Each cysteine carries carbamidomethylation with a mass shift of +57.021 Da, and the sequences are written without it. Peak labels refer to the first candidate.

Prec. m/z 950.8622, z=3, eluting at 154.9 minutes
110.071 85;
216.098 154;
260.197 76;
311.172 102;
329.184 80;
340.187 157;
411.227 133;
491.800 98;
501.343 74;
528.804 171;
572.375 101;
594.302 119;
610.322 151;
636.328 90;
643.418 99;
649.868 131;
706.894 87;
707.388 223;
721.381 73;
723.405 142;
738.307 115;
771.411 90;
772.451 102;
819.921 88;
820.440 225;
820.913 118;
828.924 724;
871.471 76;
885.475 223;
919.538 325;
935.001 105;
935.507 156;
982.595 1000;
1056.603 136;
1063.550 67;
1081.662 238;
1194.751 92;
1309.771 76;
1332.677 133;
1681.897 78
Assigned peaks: 260.197 (y2 +LK) | 501.343 (y4 +QL) | 572.375 (y5 +A) | 643.418 (y6 +A) | 772.451 (y7 +E) | 982.595 (y9 +PL) | 491.800 (y9++) | 1081.662 (y10 +V) | 1194.751 (y11 +I) | 1309.771 (y12 +D) | 1681.897 (y15 +ENE) | 216.098 (b2 +NT) | 329.184 (b3 +I) | 594.302 (b5 +QH) | 707.388 (b6 +I) | 919.538 (b8 +LV) | 1056.603 (b9 +H) | 528.804 (b9++) | 649.868 (b11++ +IE) | 706.894 (b12++ +N) | 771.411 (b13++ +E) | 828.924 (b14++ +D) | 885.475 (b15++ +I) | 935.001 (b16++ +V) | 311.172 (b3-H2O) | 819.921 (b14-H2O++) | 340.187 (int. PLE) | 411.227 (int. PLEA) | 610.322 (int. PLEAAQ) | 110.071 (H immonium) | 935.507 (b16++ M+1)
Candidate: NTIQHILVHIENEDIVPLEAAQLLK
Match probability: 0.99
Competing matches: none
Modifications: none | Calculated monoisotopic mass: 2849.5651 Da | Precursor mass error: -0.1 ppm | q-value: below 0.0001 | Order taken from the database: N1-T2, Q4-H5, L7-V8, P17-L18, Q22-L23, L24-K25

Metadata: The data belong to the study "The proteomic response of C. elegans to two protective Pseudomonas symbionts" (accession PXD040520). Taxonomy: Caenorhabditis elegans. About 1,500 worms per replicate were lysed with SDS/guanidinium buffer, sonicated with glass beads, reduced, alkylated and digested by SP3. Label-free DDA HCD nanoLC-MS/MS used a 2 h gradient on a 50 cm C18 column with an Orbitrap Fusion Lumos. Conditions of this sample: material: whole body; genotype: wild type; treatment: Pseudomonas lurida MYb11; time: 12 h post L4 (young adult); medium: peptone-free medium plates. Proteolysis was carried out with trypsin. MS2 spectra: HCD, acquired on Orbitrap Fusion Lumos.